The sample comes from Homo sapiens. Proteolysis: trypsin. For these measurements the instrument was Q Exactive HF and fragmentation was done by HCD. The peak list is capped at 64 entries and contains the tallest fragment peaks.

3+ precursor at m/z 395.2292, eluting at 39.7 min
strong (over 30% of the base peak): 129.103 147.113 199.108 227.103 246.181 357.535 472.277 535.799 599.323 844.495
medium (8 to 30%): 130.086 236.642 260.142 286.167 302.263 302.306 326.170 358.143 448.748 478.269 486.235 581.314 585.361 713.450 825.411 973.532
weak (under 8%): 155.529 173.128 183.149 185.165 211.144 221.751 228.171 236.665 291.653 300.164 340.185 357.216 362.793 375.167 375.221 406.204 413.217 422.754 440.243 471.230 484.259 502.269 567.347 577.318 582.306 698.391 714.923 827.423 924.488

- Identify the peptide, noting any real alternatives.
  LPEMKLPEVK
Assignment confidence: 0.99

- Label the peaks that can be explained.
  472.277 y4+
227.103 int PE
246.181 y2+
535.799 y9++
129.103 y1-H2O+
147.113 y1+
844.495 y7+
199.108 int PE-CO
599.323 b5+
357.535 y9+++
478.269 y8-H2O++
236.642 y4++
585.361 y5+
486.235 int PEMK
581.314 b5-H2O+
326.170 int PEV
260.142 int MK
713.450 y6+
358.143 int PEM
973.532 y8+
130.086 y1-NH3+
300.164 b5++
375.221 y3+
183.149 a2+
357.216 y3-H2O+
502.269 int EMKL
228.171 y2-H2O+
567.347 y5-H2O+
211.144 b2+
340.185 b3+
291.653 b5-NH3++
422.754 y7++
471.230 b4+